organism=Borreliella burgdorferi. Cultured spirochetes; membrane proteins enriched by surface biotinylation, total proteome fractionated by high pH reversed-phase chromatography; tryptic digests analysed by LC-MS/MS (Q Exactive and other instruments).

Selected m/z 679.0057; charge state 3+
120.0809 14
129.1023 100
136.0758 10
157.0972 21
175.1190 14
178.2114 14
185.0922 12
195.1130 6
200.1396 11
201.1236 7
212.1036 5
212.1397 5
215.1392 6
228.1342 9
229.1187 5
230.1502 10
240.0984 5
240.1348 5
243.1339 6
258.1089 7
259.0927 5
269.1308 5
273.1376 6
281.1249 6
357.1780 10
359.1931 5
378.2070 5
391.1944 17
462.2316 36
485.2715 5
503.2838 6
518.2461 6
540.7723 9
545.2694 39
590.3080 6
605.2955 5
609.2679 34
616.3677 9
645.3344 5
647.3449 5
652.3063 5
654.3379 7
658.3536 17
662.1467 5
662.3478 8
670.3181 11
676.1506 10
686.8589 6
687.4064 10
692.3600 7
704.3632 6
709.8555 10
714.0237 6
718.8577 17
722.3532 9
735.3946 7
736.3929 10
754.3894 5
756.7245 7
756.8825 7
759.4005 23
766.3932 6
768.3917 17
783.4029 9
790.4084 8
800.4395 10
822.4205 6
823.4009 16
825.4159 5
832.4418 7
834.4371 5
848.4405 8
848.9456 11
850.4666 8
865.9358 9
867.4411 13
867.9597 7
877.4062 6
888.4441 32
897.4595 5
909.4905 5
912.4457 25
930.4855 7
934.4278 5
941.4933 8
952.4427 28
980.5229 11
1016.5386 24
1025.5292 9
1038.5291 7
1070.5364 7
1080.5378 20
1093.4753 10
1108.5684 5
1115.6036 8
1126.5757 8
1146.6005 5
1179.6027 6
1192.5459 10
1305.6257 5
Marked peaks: 120.08 -> immonium F, 175.12 -> y1, 357.18 -> int. VEQ, 359.19 -> int. KET, 391.19 -> y3, 462.23 -> y4, 485.27 -> int. KVEQ, 540.77 -> y9 2+, 545.27 -> y5-CH4SO, 590.31 -> y10 2+, 609.27 -> y5, 645.33 -> y11-H2O 2+, 654.34 -> y11 2+, 658.35 -> y6-CH4SO, 686.86 -> y12-CH4SO 2+, 709.86 -> y12-H2O 2+, 718.86 -> y12 2+, 722.35 -> y6, 736.39 -> y13-CH4SO 2+, 759.40 -> y7-CH4SO, 768.39 -> y13 2+, 800.44 -> y14-CH4SO 2+, 823.40 -> y7, 832.44 -> y14 2+, 867.96 -> y15 2+, 888.44 -> y8-CH4SO, 909.49 -> y16-CH4SO 2+, 934.43 -> y8-H2O, 941.49 -> y16 2+, 952.44 -> y8, 1016.54 -> y9-CH4SO, 1080.54 -> y9, 1115.60 -> y10-CH4SO, 1179.60 -> y10
Top candidate: [+42.0106]-E[-18.0106]FAKVEQVKETLM[+15.9949]ASER
Certainty: strong
Not ruled out: none found
PTMs: acetylation on the N-terminus, cyclisation to pyroglutamate on E1 and oxidation on M13
Molecular formula: C88H143N23O30S
Theoretical neutral mass: 2034.0092 Da
Error: -6.8 ppm
Explained intensity: 45%
Neutral mass: 2033.995 Da